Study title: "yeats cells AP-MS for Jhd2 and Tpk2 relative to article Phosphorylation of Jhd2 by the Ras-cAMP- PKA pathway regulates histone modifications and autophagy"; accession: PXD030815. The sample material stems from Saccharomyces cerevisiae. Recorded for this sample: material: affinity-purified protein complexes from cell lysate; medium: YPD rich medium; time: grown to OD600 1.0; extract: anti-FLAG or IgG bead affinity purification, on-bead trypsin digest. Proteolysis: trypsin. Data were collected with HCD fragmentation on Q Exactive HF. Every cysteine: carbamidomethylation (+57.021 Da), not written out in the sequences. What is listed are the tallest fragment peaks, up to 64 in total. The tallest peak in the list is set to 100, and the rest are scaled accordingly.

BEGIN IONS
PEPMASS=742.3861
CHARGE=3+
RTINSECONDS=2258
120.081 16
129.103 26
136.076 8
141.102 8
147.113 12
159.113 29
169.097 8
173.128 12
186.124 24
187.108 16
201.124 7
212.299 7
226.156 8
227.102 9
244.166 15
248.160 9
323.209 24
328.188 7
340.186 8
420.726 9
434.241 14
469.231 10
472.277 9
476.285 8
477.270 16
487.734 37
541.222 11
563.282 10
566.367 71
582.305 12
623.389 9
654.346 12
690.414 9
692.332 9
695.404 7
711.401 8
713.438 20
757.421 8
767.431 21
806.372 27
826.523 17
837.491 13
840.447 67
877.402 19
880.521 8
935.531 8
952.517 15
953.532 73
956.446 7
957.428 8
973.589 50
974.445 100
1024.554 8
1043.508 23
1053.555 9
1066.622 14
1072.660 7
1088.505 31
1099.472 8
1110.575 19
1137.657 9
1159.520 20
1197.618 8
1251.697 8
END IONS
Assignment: SVGKPIEELLANPANEEWTK (confident)
Monoisotopic mass: 2224.1376 Da
Matched intensity: 46%
Cleavages seen: 14 of 19
Neutral mass: 2224.136 Da
Termini: one end was not made by the enzyme
Order not fixed by the main ion series: S1-V2, G3-E7
Peak labels:
| m/z | ion |
|---|---|
| 953.532 | b9 |
| 840.447 | b8 |
| 487.734 | y8²⁺ |
| 1088.505 | y9 |
| 159.113 | a2 |
| 806.372 | y6 |
| 129.103 | y1-H2O |
| 186.124 | internal GK |
| 877.402 | y7 |
| 187.108 | b2 |
| 477.270 | b9²⁺ |
| 434.241 | y3 |
| 1066.622 | b10 |
| 147.113 | y1 |
| 563.282 | y4 |
| 469.231 | internal PIEE |
| 248.160 | y2 |
| 692.332 | y5 |
| 1137.657 | b11 |
| 420.726 | b8²⁺ |
| 169.097 | b2-H2O |
| 711.401 | b7 |
| 935.531 | b9-H2O |
| 340.186 | internal PIE |
| 226.156 | internal KP |
| 1251.697 | b12 |
| 957.428 | y8-NH3 |
| 956.446 | y8-H2O |